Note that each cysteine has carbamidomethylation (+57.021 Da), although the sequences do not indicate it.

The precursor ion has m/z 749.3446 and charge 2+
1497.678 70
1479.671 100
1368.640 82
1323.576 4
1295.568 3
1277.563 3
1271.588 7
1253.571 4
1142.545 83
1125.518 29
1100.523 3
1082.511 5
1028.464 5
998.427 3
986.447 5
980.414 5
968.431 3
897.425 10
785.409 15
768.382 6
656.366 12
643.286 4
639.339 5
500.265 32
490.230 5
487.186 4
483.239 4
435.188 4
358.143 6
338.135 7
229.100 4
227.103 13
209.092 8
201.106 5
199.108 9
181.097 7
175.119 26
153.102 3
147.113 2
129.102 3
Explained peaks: 175.119 [y1]; 199.108 [a2]; 201.106 [int(PM-CO)]; 209.092 [b2-H2O]; 227.103 [b2]; 229.100 [int(PM)]; 338.135 [b3-H2O]; 358.143 [int(EPM)]; 435.188 [b4-H2O]; 483.239 [y4-NH3]; 487.186 [int(EPME)]; 500.265 [y4]; 639.339 [y5-NH3]; 643.286 [int(PMEER)]; 656.366 [y5]; 768.382 [y6-NH3]; 785.409 [y6]; 897.425 [y7-NH3]; 980.414 [b8-H2O]; 998.427 [b8]; 1028.464 [y8-NH3]; 1125.518 [y9-NH3]; 1142.545 [y9]; 1253.571 [y10-H2O]; 1271.588 [y10]; 1295.568 [a11]; 1323.576 [b11]; 1368.640 [y11]; 1497.678 [p]
Best match: EPEPMEERPPMR (very high)
Monoisotopic mass: 1496.6752 Da; Precursor mass error: -0.4 ppm; Explained intensity: 77%; Bond coverage: 7 of 11; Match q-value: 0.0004; From protein: Plasminogen activator inhibitor 1 RNA-binding protein (LOC118266810, A0A2H1WD76); Protein positions: 360-371; Species: Spodoptera frugiperda

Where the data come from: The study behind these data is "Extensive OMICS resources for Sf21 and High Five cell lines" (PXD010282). The study's record names Spodoptera frugiperda and Trichoplusia ni. Recorded for this sample: strain: Sf21; material: cells; extract: tryptic peptides, high pH reversed-phase prefractionated; method: MaxQuant Andromeda peak list, HCD FTMS. The proteins underwent trypsin digestion. Peaks come from MaxQuant's processed lists, in which most multiply charged fragments are given as 1+.